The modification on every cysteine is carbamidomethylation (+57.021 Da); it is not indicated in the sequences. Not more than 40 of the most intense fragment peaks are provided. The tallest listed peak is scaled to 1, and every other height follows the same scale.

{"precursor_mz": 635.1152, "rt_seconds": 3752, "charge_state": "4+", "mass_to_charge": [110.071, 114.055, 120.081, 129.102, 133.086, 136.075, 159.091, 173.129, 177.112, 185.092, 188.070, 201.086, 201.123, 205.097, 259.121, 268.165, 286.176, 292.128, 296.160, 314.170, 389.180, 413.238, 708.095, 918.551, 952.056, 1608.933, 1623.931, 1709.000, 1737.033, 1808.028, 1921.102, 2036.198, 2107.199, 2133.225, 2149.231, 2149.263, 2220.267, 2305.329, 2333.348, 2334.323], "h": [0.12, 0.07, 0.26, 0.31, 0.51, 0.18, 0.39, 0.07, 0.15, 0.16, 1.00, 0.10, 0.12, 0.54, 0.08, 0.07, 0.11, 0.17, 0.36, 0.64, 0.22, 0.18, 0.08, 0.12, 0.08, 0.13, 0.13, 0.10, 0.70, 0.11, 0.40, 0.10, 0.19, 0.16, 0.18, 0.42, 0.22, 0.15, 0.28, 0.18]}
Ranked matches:
1) (ac)-ASLVPLKEKKLMEVKLGELPSW: fairly high, 90%
Modified residues: acetylation on the N-terminus
Precursor mass error: -0.9 ppm
Bond coverage: 9 of 21
Protein match: ATP synthase F(0) complex subunit f, mitochondrial (Atp5mf, P56135)
Species: Mus musculus
Measured neutral mass: 2536.432 Da
Ions assigned:
m/z 114.055: b(1)
m/z 159.091: Imm-W
m/z 173.129: int. SL-CO
m/z 185.092: int. PS
m/z 201.086: b(2)
m/z 201.123: int. SL
m/z 205.097: y(1)
m/z 286.176: a(3)
m/z 292.128: y(2)
m/z 296.160: b(3)-H2O
m/z 314.170: b(3)
m/z 389.180: y(3)
m/z 413.238: b(4)
m/z 1608.933: b(14)
m/z 1737.033: b(15)
m/z 2107.199: y(18)-H2O
m/z 2149.263: b(19)
m/z 2333.348: b(21)

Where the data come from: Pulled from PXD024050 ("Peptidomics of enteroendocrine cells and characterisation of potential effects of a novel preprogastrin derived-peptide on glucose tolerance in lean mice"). Organism of origin: Mus musculus. Proteolytic digestion was not part of the sample preparation. Measurements were performed with Q Exactive as the instrument.